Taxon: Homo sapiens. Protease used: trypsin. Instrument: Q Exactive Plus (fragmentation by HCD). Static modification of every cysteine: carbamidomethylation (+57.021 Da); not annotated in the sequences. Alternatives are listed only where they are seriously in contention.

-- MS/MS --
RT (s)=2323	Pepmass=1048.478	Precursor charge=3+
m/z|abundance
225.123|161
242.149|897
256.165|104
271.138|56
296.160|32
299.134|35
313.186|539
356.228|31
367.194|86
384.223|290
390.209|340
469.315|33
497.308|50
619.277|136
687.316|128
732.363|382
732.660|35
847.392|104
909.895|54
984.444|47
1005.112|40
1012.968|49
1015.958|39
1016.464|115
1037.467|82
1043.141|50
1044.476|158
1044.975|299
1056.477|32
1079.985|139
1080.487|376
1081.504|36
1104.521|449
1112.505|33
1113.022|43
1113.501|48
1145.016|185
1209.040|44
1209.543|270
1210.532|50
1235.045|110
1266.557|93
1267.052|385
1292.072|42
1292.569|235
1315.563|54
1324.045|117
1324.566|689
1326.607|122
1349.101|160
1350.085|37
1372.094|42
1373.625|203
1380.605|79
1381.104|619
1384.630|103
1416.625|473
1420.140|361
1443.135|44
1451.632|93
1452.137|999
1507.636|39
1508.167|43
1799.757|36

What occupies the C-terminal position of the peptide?
Arginine (R).

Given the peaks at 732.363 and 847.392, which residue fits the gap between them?
The gap is 115.029, which matches aspartate (D), residue mass 115.027.

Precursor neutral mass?
3142.412 Da, i.e. (m/z − 1.00728) × 3.

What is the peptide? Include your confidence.
LQAALDDEEAGGRPAM[+15.9949]EPGN[+0.9840]GSLDLGGDSAGR (fairly high)

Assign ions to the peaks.
b2-NH3 225.123, b2 242.149, internal AAL 256.165, internal QAA 271.138, b3-NH3 296.160, b3 313.186, a4 356.228, b4-NH3 367.194, b4 384.223, y4 390.209, a5 469.315, b5 497.308, y7 619.277, y15++ 687.316, y8 732.363, y9 847.392, y21++ 1015.958, y22++ 1044.476, y22++ M+1 1044.975, b10 1056.477, y23++ 1079.985, y12 1104.521, b11 1113.501, y25++ 1209.040, y26++ 1266.557, y27-NH3++ 1315.563, y27++ 1324.045, b13 1326.607, y28-NH3++ 1372.094, y15 1373.625, y28++ 1380.605, y30-NH3++ 1443.135, y30++ 1451.632, y19-H2O 1799.757

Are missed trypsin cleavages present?
None were missed.

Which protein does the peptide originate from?
Heterogeneous nuclear ribonucleoprotein U (HNRNPU, Q00839), residues 38 to 69.